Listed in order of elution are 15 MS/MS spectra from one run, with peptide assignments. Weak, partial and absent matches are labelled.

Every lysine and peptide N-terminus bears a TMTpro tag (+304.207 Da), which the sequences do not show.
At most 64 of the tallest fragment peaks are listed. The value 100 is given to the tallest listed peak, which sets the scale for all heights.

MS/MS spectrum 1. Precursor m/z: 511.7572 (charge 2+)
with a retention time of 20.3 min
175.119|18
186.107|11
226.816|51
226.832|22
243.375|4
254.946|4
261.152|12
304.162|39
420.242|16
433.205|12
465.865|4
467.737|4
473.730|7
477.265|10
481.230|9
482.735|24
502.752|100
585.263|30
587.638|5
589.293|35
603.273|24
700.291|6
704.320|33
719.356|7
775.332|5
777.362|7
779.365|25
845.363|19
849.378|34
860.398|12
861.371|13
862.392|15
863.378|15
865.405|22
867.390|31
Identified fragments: no ion series assigned
Rank 1: unidentified
Neutral mass: 1021.500 Da

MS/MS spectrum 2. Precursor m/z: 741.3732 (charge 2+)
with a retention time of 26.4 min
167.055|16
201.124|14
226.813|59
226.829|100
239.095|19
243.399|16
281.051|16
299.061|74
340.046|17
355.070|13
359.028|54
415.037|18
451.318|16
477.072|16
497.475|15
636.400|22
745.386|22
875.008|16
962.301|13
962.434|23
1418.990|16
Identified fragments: no ion series assigned
Rank 1: none found
Neutral mass: 1480.732 Da

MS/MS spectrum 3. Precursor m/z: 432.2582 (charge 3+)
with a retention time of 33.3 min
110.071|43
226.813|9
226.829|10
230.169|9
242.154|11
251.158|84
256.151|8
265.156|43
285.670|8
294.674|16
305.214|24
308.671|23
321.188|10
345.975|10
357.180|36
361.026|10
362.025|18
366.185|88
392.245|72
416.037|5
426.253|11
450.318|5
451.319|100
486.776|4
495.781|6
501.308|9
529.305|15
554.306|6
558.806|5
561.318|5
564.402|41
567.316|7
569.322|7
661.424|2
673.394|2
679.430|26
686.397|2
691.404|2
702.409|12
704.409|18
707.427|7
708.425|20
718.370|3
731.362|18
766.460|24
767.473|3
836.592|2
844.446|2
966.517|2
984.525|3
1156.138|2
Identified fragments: no ion series assigned
Rank 1: unassigned
Neutral mass: 1293.753 Da

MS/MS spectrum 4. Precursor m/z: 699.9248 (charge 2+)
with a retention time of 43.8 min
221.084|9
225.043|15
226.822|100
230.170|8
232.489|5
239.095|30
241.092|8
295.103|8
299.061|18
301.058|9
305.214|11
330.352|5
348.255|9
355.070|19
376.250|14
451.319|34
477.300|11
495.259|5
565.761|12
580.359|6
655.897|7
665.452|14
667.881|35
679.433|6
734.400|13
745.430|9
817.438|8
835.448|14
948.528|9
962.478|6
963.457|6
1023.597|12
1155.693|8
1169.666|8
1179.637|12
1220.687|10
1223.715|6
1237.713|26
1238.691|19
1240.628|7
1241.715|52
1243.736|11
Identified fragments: 451.319 = y1 +K, 665.452 = y3 +TI, 1023.597 = y6 +TQE, 376.250 = b1 +A, 477.300 = b2 +T, 734.400 = b4 +QE, 835.448 = b5 +T, 948.528 = b6 +I, 817.438 = b5-H2O, 348.255 = a1, 305.214 = intact tag
Rank 1: ATQETIK (0.70)
Neutral mass: 1397.835 Da

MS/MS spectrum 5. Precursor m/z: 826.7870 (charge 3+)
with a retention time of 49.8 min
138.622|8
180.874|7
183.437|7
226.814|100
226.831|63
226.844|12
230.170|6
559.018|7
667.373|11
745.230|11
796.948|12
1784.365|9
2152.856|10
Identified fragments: no ion series assigned
Rank 1: none found
Neutral mass: 2477.339 Da

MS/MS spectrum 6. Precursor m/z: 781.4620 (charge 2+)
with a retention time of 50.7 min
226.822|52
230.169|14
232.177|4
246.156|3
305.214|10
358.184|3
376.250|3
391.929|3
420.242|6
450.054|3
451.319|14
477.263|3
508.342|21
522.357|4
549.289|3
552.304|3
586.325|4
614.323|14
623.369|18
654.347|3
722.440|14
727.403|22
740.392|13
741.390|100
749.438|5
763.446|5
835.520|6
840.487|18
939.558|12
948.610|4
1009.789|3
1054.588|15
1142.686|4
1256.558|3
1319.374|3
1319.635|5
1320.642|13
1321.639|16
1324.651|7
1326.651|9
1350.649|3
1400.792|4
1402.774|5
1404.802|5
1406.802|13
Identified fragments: 451.319 = y1 +K, 508.342 = y2 +G, 623.369 = y3 +D, 835.520 = y5 +VL, 1142.686 = y8 +IGH, 420.242 = b1 +D, 727.403 = b4 +IGH, 939.558 = b6 +VL, 1054.588 = b7 +D, 305.214 = intact tag
Rank 1: DIGHVLDGK (0.35) / DIGVHLDGK (0.15)
These differ by one swap of neighbours.
Neutral mass: 1560.909 Da

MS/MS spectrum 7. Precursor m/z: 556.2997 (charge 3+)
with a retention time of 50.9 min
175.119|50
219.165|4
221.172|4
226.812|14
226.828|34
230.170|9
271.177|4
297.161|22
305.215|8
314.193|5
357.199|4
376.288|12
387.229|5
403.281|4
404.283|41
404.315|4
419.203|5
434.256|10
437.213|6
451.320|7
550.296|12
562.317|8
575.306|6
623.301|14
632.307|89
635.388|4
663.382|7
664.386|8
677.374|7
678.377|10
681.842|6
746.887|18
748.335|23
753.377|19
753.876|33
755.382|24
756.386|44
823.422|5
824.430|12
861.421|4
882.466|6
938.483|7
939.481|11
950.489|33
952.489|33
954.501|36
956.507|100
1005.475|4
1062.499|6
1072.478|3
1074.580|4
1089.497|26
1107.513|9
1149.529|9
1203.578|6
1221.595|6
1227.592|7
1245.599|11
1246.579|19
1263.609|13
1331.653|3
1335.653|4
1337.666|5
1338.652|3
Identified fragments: 175.119 = y1 +R, 437.213 = y3 +FD, 297.161 = y4^2 +R, 1263.609 = y12, 632.307 = y12^2, 404.283 = b1 +V, 1074.580 = b9, 746.887 = b12^2 +RFD, 419.203 = y3-H2O, 575.306 = y4-H2O, 748.335 = y6-NH3, 861.421 = y7-NH3, 1005.475 = y9-NH3, 1062.499 = y10-NH3, 1149.529 = y11-NH3, 1245.599 = y12-H2O, 1246.579 = y12-NH3, 623.301 = y12-H2O^2, 376.288 = a1, 550.296 = prec-H2O^3, 305.215 = intact tag
Rank 1: VPSGGSLGDRFDR (0.75)
Neutral mass: 1665.877 Da

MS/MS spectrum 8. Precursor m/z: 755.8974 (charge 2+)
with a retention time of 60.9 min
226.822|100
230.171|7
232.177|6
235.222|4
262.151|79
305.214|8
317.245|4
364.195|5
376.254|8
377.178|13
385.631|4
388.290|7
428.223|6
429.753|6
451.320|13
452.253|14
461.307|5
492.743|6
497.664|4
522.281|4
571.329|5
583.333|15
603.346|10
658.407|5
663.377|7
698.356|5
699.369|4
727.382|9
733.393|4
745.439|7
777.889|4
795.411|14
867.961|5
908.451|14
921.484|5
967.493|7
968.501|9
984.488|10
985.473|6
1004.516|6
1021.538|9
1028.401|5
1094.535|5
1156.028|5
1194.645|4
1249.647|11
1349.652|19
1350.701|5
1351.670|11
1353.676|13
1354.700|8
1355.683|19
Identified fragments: no ion series assigned
Rank 1: no confident match
Neutral mass: 1509.780 Da

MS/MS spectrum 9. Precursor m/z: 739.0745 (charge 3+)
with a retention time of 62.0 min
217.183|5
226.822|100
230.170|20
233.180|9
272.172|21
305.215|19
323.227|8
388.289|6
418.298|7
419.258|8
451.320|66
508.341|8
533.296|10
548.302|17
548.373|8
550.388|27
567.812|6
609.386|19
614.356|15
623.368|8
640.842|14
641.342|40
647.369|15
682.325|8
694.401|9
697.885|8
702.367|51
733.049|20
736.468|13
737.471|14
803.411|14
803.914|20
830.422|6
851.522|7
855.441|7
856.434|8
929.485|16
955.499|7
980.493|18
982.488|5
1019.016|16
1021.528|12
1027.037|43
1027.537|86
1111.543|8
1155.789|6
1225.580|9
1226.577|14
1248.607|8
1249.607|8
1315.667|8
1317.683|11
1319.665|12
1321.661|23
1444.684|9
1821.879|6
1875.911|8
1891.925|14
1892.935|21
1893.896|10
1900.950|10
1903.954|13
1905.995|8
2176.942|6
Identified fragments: no ion series assigned
Rank 1: no peptide assigned
Neutral mass: 2214.202 Da

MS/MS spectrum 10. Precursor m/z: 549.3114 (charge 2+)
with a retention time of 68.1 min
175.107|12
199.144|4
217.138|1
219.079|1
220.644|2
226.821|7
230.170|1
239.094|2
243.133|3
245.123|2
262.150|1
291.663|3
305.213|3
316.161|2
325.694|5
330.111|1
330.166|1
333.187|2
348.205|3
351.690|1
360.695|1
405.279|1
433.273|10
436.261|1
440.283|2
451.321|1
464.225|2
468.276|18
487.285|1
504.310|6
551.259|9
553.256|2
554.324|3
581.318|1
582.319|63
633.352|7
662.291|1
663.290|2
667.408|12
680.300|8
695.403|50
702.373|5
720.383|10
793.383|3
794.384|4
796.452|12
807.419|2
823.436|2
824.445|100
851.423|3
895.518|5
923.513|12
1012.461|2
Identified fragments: 175.107 = y2 +VG, 468.276 = b1 +Y, 582.319 = b2 +N, 695.403 = b3 +L, 824.445 = b4 +E, 923.513 = b5 +V, 807.419 = b4-NH3, 440.283 = a1, 554.324 = a2, 667.408 = a3, 796.452 = a4, 895.518 = a5, 199.144 = internal VV, 243.133 = internal LE, 305.213 = intact tag
Rank 1: YNLEVVG (0.35)
Neutral mass: 1096.608 Da
Probably mixed in: QAESMLESMASR/3 at m/z 548.61, with 262.150 = y2, 333.187 = y3, 464.225 = y4, 504.310 = b2, 551.259 = y5, 633.352 = b3, 680.300 = y6, 720.383 = b4, 793.383 = y7, 851.423 = b5

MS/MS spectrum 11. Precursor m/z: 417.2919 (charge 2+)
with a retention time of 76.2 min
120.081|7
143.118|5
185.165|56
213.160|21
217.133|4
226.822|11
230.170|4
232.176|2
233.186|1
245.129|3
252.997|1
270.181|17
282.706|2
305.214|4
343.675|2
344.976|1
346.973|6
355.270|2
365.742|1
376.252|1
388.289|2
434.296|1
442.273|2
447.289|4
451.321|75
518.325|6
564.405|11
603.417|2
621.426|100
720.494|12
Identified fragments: no ion series assigned
Rank 1: unidentified
Neutral mass: 832.569 Da

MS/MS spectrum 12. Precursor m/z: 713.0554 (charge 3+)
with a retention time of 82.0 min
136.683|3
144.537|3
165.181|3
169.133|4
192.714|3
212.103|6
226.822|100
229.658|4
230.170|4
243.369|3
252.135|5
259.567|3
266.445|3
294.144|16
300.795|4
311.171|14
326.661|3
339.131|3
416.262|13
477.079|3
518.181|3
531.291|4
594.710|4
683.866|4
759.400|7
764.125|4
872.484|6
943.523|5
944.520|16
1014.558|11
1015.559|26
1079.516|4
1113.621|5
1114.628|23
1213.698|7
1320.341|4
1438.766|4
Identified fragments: no ion series assigned
Rank 1: none found
Neutral mass: 2136.144 Da

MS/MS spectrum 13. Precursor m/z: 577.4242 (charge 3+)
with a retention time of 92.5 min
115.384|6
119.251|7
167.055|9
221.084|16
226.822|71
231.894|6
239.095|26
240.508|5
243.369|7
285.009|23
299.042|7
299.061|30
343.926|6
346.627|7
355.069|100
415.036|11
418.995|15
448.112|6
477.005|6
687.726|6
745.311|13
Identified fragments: no ion series assigned
Rank 1: not identified
Neutral mass: 1729.251 Da

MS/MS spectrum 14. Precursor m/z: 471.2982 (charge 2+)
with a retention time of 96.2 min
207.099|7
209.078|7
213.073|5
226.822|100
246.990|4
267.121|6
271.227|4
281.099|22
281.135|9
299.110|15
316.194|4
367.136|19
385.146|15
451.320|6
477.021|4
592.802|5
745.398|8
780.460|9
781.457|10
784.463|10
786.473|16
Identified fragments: no ion series assigned
Rank 1: not identified
Neutral mass: 940.582 Da

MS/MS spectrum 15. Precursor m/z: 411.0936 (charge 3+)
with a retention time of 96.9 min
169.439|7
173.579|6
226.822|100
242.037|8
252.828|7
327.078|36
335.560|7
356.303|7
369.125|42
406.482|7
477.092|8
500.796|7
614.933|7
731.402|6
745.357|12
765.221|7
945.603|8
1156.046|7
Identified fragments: no ion series assigned
Rank 1: not identified
Neutral mass: 1230.259 Da

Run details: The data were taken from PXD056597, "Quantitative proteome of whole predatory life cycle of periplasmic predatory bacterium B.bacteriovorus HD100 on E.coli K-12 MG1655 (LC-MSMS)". Sample species: Bdellovibrio bacteriovorus HD100. Peptides were generated by digestion with trypsin. Source instrument: Orbitrap Fusion Lumos.